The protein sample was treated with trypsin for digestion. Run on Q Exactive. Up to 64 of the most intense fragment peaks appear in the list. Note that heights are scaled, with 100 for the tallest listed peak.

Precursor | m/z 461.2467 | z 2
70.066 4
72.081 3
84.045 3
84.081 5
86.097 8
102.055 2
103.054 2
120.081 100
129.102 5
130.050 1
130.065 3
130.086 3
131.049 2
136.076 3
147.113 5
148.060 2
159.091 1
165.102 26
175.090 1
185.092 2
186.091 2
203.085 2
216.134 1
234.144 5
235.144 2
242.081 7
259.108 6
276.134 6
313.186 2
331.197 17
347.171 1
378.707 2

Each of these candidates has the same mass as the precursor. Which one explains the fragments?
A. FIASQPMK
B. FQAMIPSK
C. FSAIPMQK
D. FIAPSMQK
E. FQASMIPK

Choice B (FQAMIPSK). Matched b and y ions by option: 1 for A, 5 for B, 1 for C, 1 for D and 3 for E.

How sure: 0.99
What each peak is:
147.113,y1
234.144,y2
331.197,y3
276.134,b2
347.171,b3
129.102,y1-H2O
130.086,y1-NH3
216.134,y2-H2O
313.186,y3-H2O
378.707,y7-H2O^2
259.108,b2-NH3
175.090,internal AM-CO
185.092,internal PS
203.085,internal AM
70.066,imm. P
84.045,imm. Q-NH3
84.081,imm. K-NH3
86.097,imm. L/I
120.081,imm. F